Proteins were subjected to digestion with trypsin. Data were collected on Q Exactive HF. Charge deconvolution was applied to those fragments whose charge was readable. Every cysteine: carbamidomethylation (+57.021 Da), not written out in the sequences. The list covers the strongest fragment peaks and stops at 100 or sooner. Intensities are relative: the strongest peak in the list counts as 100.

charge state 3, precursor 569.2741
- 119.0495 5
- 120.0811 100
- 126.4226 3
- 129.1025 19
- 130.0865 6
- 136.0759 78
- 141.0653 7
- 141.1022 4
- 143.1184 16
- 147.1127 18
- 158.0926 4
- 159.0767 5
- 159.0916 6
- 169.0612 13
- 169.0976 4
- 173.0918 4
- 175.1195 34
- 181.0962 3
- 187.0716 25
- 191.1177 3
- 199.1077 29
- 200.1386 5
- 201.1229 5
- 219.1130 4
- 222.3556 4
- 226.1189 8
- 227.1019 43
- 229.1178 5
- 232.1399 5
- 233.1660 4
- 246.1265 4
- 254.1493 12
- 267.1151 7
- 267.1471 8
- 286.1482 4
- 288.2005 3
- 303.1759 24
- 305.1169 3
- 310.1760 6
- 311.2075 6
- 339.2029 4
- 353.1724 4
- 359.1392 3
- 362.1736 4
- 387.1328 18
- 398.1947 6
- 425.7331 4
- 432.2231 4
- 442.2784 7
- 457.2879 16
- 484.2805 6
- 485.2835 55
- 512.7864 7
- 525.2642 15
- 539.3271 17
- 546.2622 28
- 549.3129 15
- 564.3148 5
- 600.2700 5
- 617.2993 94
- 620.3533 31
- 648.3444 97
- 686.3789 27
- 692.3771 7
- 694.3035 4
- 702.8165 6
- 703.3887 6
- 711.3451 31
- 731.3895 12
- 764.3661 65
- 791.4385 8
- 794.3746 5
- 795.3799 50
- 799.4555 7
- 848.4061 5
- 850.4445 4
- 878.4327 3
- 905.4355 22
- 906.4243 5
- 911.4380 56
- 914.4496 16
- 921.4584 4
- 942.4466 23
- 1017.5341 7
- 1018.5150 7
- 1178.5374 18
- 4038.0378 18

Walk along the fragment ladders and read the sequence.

In neutral form, the 3+ precursor at m/z 569.2741 has a mass of 1704.800 Da.

Beginning at water plus a proton (19.018), read the y ions from the C-terminus:
y1 175.1195: +156.1017 = R
y2 303.1759: +128.0564 = Q
y3 432.2231: +129.0472 = E
y4 546.2622: +114.0391 = N
y5 617.2993: +71.0371 = A
y6 764.3661: +147.0668 = F
y7 911.4380: +147.0719 = F
From the final y ion to the full peptide (MH+): 794.37 = an unresolved gap

b ladder from the N-terminus, baseline proton = 1.007:
b 485.2835: +484.2762 = an unresolved gap
b 648.3444: +163.0609 = Y
b 795.3799: +147.0355 = M(+15.99)
b 942.4466: +147.0667 = F

The steps fix [484.2762]YM(+15.99)FFANEQR, where a mass stands for residues that they leave open.

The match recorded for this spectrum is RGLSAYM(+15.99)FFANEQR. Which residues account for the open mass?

The gap of 484.2762 is RGLSA, calculated 484.276.
Total: 1704.804 Da calculated, 1704.800 Da from the precursor.

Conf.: confident
Peak annotations: 120.0811: immonium F; 136.0759: immonium Y; 141.0653: int. SA-H2O; 158.0926: y1-NH3; 159.0767: int. SA; 175.1195: y1; 191.1177: int. FA-CO; 201.1229: int. LS; 219.1130: int. FA; 286.1482: y2-NH3; 303.1759: y2; 398.1947: b7++; 432.2231: y3; 457.2879: a5; 485.2835: b5; 546.2622: y4; 600.2700: y5-NH3; 617.2993: y5; 620.3533: a6; 648.3444: b6; 764.3661: y6; 795.3799: b7; 911.4380: y7; 914.4496: a8; 942.4466: b8